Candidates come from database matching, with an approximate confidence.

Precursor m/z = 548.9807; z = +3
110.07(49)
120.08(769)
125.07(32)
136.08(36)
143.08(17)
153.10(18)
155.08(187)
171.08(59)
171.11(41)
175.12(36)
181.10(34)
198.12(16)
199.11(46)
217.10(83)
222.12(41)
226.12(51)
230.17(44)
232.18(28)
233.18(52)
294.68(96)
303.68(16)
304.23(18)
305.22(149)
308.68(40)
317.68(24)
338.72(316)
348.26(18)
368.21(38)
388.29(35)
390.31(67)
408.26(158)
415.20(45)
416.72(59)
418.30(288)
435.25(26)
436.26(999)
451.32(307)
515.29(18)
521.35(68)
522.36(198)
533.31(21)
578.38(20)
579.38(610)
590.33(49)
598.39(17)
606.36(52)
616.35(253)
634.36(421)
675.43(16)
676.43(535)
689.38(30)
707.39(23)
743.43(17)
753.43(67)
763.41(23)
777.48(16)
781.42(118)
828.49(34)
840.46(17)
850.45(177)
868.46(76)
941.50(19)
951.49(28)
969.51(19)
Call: [TMTpro]-MPTFSTPGAK[TMTpro] [almost certain, 99%]
Modified residues: a TMTpro tag on the N-terminus and a TMTpro tag on K10
Calculated mass: 1643.9202 Da
Mass error: +0.0 ppm
Cleavages seen: 9 of 9
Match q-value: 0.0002
Protein: Neuroblast differentiation-associated protein AHNAK (AHNAK, Q09666)
Protein's organism: Homo sapiens
Measured neutral mass: 1643.920 Da
Stretches of unproven order: none
Peak identities:
b1 436.26
immonium F 120.08
y3 579.38
y4 676.43
b3 634.36
y4(2+) 338.72
y1 451.32
b3-18 616.35
y2 522.36
int(PG) 155.08
b5-18 850.45
a1 408.26
intact tag 305.22
b4 781.42
b5 868.46
a4 753.43
a3 606.36
int(PGA) 226.12
int(PT) 199.11
int(PT-28) 171.11
int(PT-18) 181.10
b6-18 951.49
b4-18 763.41
b2 533.31
b6 969.51
a5 840.46
y5 777.48

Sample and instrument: The specimen is from Homo sapiens. The sample: material: cells. The digesting enzyme was trypsin. The spectra were recorded with HCD fragmentation.